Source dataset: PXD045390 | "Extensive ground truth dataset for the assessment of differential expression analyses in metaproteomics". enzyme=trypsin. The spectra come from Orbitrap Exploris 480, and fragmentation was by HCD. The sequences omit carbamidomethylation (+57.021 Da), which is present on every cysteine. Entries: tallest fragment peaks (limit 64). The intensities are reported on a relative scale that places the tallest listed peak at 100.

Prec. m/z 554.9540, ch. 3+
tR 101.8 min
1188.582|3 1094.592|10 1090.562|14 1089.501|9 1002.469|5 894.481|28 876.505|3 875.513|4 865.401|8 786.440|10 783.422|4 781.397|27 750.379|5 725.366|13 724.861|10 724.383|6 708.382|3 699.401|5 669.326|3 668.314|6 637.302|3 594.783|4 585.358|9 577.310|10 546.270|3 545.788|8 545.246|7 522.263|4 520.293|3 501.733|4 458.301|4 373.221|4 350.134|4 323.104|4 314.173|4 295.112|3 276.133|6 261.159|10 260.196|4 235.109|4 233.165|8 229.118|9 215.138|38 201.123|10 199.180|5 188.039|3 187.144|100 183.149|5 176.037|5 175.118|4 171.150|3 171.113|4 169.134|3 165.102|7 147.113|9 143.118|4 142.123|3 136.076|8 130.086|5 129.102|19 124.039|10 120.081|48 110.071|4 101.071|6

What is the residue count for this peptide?
Residues: 14.

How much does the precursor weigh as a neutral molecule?
The value is 1661.840 Da, the product of (m/z − 1.00728) and 3.

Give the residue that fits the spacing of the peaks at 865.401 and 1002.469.
For a gap of 137.068, the match is histidine (H), with residue mass 137.059.

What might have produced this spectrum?
TILFVSHDLDEAFR
Est. probability: 0.99
Also possible: none in contention

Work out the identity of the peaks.
- 187.144: a2
- 120.081: F immonium
- 215.138: b2
- 781.397: y13^2
- 725.366: y12^2 13C
- 724.861: y12^2
- 201.123: internal-DL-28
- 261.159: internal-LF
- 1089.501: y9
- 229.118: internal-DL
- 865.401: y7
- 233.165: internal-LF-28
- 545.246: y9^2
- 668.314: y11^2
- 750.379: y6
- 1002.469: y8
- 175.118: y1
- 594.783: y10^2
- 501.733: y8^2
- 110.071: H immonium
- 522.263: y4
- 1188.582: y10
- 637.302: y5

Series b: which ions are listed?
b2.

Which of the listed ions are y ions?
y1, y4, y5, y6, y7, y8, y9, y10, y11, y12 and y13.

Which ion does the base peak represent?
The signal at m/z 187.144 is annotated a2: the first 2 residues (TI), charge 1+, minus CO.

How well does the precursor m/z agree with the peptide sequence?
By calculation the m/z is 554.9544, which means an error of -0.7 ppm.